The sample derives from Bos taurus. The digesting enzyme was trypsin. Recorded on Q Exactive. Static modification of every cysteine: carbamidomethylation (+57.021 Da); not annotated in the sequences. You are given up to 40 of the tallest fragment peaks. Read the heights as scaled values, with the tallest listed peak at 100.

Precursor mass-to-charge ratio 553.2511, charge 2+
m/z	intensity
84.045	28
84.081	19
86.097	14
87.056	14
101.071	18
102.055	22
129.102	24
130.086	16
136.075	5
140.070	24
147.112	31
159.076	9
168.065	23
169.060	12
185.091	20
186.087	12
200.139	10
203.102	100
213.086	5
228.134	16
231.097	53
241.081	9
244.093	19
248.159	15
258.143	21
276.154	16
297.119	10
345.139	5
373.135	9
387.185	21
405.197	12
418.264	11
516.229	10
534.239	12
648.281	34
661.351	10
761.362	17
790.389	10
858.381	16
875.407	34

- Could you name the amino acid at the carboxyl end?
  Lysine, symbol K.

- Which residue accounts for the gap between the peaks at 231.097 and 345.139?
  Here the gap is 114.042, a match for asparagine (N) with its residue mass of 114.043.

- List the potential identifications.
  TENLNEEEK - 99%

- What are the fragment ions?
  y1 = 147.112; y2 = 276.154; y3 = 405.197; y4 = 534.239; y5 = 648.281; y6 = 761.362; y7 = 875.407; b2 = 231.097; b3 = 345.139; y1-H2O = 129.102; y1-NH3 = 130.086; y2-H2O = 258.143; y3-H2O = 387.185; y4-H2O = 516.229; y7-NH3 = 858.381; b2-H2O = 213.086; a2 = 203.102; int NL-CO = 200.139; int NL = 228.134; int EN = 244.093; int NEE = 373.135; imm E-H2O = 84.045; imm K-NH3 = 84.081; imm L/I = 86.097; imm N = 87.056; imm E = 102.055

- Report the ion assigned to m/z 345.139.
  That peak, m/z 345.139, is b3: the first 3 residues (TEN), charge 1+.